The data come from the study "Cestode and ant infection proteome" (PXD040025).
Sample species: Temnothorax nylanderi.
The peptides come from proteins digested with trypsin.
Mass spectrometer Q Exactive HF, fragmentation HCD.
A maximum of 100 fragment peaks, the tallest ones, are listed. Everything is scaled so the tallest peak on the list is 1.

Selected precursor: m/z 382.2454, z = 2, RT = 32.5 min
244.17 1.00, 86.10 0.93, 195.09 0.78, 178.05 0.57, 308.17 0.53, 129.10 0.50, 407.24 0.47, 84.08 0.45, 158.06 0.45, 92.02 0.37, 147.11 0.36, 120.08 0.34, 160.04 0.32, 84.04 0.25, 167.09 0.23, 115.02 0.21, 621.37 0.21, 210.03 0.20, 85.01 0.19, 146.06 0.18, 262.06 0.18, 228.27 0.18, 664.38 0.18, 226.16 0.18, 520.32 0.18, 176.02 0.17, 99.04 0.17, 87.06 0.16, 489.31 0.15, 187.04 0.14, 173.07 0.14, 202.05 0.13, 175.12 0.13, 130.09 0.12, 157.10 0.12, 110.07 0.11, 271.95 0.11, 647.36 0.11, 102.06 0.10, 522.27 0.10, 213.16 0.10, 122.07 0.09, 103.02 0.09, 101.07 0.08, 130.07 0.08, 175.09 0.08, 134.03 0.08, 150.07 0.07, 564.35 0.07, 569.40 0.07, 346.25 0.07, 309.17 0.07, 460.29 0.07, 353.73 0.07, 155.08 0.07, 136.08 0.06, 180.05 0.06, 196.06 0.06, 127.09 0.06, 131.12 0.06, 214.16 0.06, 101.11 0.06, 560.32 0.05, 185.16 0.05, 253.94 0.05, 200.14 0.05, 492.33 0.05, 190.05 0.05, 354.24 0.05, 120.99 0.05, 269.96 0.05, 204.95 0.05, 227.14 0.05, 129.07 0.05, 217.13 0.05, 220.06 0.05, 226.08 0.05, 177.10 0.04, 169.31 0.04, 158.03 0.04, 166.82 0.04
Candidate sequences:
- GHIVIPK	99%
Modifications: none
Molecular formula: C36H62N10O8
Mass error: +1.4 ppm
Bond coverage: 6 of 6
Order not fixed by the main ion series: none
Matched peaks: 147.11 -> y1, 244.17 -> y2, 569.40 -> y5, 353.73 -> y6^2, 195.09 -> b2, 308.17 -> b3, 407.24 -> b4, 520.32 -> b5, 129.10 -> y1-H2O, 130.09 -> y1-NH3, 226.16 -> y2-H2O, 227.14 -> y2-NH3, 167.09 -> a2, 84.08 -> imm. K-NH3, 86.10 -> imm. L/I, 101.11 -> imm. K, 110.07 -> imm. H